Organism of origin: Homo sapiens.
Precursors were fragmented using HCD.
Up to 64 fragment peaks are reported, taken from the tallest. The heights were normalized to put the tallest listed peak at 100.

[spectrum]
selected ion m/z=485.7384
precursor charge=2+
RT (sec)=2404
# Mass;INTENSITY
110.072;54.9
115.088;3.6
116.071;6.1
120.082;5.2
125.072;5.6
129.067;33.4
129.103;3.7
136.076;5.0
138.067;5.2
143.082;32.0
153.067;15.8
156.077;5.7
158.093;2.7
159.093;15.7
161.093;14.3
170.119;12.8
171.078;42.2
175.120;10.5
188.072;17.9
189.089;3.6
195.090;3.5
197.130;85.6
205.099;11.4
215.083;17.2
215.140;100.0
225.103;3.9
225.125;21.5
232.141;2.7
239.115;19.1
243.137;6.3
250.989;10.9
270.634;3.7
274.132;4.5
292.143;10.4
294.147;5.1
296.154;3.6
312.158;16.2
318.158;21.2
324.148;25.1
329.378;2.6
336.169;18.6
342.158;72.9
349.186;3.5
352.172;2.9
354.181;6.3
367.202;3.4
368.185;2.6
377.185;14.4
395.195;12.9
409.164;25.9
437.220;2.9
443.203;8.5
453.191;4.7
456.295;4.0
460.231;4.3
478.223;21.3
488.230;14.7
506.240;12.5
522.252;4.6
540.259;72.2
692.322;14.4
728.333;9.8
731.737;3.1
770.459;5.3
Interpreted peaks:
m/z 110.072: immonium H
m/z 159.093: immonium W
m/z 205.099: y1
m/z 215.140: a2
m/z 225.125: b2-18
m/z 243.137: b2
m/z 270.634: y4^2+
m/z 312.158: b3-18
m/z 318.158: internal-PTH-18
m/z 324.148: y2-18
m/z 336.169: internal-PTH
m/z 342.158: y2
m/z 443.203: y3
m/z 522.252: y4-18
m/z 540.259: y4
m/z 728.333: y6
Top candidate: EISTPTHW
Confidence: 99%
Formula: C44H63N11O14
Intensity explained: 46%
Species: Homo sapiens
Precursor neutral mass: 969.462 Da
Order not fixed by the main ion series: E1-I2, S3-T4